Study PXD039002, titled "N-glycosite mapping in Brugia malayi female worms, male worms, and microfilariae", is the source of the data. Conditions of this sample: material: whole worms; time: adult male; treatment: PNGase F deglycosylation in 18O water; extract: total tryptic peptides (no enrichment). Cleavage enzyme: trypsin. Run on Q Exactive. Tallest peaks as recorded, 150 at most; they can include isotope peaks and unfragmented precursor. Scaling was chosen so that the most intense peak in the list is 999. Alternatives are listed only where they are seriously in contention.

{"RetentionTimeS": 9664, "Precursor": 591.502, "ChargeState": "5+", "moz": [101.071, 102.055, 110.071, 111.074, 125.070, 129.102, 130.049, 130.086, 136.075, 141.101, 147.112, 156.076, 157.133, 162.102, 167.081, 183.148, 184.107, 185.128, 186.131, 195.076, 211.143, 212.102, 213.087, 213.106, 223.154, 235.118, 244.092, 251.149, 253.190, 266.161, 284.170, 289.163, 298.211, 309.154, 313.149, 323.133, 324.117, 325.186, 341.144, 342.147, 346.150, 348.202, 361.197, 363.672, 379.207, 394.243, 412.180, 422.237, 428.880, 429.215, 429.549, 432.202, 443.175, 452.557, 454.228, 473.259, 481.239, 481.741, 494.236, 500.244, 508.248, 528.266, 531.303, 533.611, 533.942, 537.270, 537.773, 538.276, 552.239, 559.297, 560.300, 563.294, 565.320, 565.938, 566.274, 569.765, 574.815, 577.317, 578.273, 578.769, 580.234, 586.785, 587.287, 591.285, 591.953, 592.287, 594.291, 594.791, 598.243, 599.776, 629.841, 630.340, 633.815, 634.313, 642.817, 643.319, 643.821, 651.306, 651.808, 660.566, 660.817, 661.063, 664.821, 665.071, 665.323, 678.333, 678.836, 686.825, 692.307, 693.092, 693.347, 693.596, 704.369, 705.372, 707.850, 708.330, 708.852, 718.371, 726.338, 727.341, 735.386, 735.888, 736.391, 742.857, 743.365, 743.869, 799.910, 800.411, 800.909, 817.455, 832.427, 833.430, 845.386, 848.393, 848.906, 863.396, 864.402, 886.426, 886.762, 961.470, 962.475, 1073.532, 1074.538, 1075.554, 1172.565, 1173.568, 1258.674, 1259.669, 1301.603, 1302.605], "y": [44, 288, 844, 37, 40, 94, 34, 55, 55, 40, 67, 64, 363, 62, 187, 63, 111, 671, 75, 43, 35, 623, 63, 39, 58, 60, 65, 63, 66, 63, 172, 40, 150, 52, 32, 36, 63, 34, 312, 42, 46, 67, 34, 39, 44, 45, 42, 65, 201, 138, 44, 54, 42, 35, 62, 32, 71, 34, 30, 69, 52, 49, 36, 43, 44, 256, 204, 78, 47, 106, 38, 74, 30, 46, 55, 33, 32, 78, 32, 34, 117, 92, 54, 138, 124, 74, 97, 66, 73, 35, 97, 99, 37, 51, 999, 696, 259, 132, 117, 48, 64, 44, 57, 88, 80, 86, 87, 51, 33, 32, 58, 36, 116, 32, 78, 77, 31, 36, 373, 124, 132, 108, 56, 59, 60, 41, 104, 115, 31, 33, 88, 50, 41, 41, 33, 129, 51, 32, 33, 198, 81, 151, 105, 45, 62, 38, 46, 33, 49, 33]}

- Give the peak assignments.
  147.112 y1 +K | 284.170 y2 +H | 500.244 y4 +SE | 726.338 y6 +PE | 363.672 y6 2+ | 863.396 y7 +H | 432.202 y7 2+ | 1073.532 y9 +PL | 537.270 y9 2+ | 594.291 y10 2+ +N | 642.817 y11 2+ +P | 428.880 y11 3+ | 678.333 y12 2+ +A | 452.557 y12 3+ | 742.857 y13 2+ +E | 565.938 y15 3+ +PN | 185.128 b2 +IA | 298.211 b3 +L | 565.320 b10 2+ | 1258.674 b11 +E | 629.841 b11 2+ | 735.386 b13 2+ +PN | 799.910 b14 2+ +E | 129.102 y1-H2O | 130.086 y1-NH3 | 266.161 y2-H2O | 708.330 y6-H2O | 845.386 y7-H2O | 528.266 y9-H2O 2+ | 633.815 y11-H2O 2+ | 157.133 a2 | 183.148 int. LP-CO | 184.107 int. PN-CO | 211.143 int. LP | 212.102 int. PN | 213.087 int. PD | 223.154 int. IH-CO | 235.118 int. HP | 244.092 int. DQ | 251.149 int. IH | 309.154 int. PNP | 325.186 int. NPL | 341.144 int. PDQ | 348.202 int. PLH | 379.207 int. QIH | 412.180 int. PNEA | 422.237 int. PNPL | 443.175 int. PESE | 454.228 int. LPDQ | 494.236 int. DQIH | 508.248 int. HIQE | 559.297 int. PNPLH | 580.234 int. PESEH | 591.285 int. PDQIH | 704.369 int. PDQIHI | 101.071 imm(Q) | 102.055 imm(E) | 110.071 imm(H) | 111.074 imm(H) isotope | 186.131 b2 isotope | 213.106 int. PN isotope | 342.147 int. PDQ isotope | 429.215 y11 3+ isotope | 429.549 y11 3+ 2nd isotope | 537.773 y9 2+ isotope | 538.276 y9 2+ 2nd isotope | 560.300 int. PNPLH isotope | 566.274 y15 3+ isotope | 592.287 int. PDQIH isotope | 594.791 y10 2+ isotope | 630.340 b11 2+ isotope | 634.313 y11-H2O 2+ isotope | 643.319 y11 2+ isotope | 643.821 y11 2+ 2nd isotope | 678.836 y12 2+ isotope | 705.372 int. PDQIHI isotope | 727.341 y6 isotope | 735.888 b13 2+ isotope | 736.391 b13 2+ 2nd isotope | 743.365 y13 2+ isotope | 743.869 y13 2+ 2nd isotope | 800.411 b14 2+ isotope | 800.909 b14 2+ 2nd isotope | 864.402 y7 isotope | 1074.538 y9 isotope | 1259.669 b11 isotope

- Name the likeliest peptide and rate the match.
  #1 IALPDQIHIQEPNEAPNPLHPESEHK (prob. 0.99)